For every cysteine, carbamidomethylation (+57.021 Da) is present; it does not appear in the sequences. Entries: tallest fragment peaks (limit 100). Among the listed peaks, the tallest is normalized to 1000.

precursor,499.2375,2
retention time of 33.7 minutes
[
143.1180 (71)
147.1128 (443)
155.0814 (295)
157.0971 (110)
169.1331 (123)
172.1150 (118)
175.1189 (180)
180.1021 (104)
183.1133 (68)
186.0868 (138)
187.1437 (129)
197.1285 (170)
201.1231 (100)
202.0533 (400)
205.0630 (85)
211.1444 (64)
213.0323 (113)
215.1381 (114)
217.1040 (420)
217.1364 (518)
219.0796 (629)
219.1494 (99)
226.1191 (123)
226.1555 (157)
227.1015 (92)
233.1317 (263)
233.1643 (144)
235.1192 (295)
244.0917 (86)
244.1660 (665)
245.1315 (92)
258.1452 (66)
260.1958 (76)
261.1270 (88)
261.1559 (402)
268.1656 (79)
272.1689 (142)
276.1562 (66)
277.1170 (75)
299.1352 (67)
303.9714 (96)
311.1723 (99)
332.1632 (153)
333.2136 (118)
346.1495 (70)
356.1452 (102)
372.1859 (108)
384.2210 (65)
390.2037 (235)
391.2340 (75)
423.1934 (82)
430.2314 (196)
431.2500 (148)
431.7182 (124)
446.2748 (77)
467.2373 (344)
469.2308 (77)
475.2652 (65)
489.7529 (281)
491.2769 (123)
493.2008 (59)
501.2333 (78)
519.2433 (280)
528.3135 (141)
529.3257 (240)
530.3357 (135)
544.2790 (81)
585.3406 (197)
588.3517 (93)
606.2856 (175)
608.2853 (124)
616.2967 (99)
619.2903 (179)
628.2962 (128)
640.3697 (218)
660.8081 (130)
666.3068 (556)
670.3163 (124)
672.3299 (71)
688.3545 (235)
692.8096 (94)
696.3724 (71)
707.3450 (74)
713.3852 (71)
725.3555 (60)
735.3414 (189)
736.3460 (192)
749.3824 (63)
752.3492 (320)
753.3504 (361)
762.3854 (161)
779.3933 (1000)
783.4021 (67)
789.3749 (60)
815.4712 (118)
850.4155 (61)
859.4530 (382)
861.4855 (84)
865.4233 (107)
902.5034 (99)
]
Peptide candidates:
  AM[Oxidation]LFEENK (very high)
Mods: oxidation on M2
Chemical formula: C43H68N10O15S
Calculated mass: 996.4586 Da
Precursor error: +1.8 ppm
Bonds covered: 6 of 7
Protein: Serine/threonine-protein kinase MRCK beta (CDC42BPB, E1BP72)
Species: Bos taurus
Peak labels: {"y6": 779.3933, "b2": 219.0796, "y5": 666.3068, "y1": 147.1128, "y2": 261.1559, "precursor-64^2": 467.2373, "b2-64": 155.0814, "y4": 519.2433, "y3": 390.2037, "b3": 332.1632, "y3-18": 372.1859, "b5-64": 544.2790, "b3-64": 268.1656, "y4-18": 501.2333}
Probable second peptide in the scan: HPEEIFPK, charge 2, m/z 498.76; its peaks: b2 235.1192, y2 244.1660, y3 391.2340, b4 493.2008, b5 606.2856, y7 859.4530

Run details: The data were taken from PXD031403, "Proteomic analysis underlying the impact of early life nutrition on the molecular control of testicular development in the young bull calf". Derived from Bos taurus. The sample: material: testes parenchyma. The protease here was trypsin. Peptides were fragmented with HCD and the spectra were recorded on Q Exactive.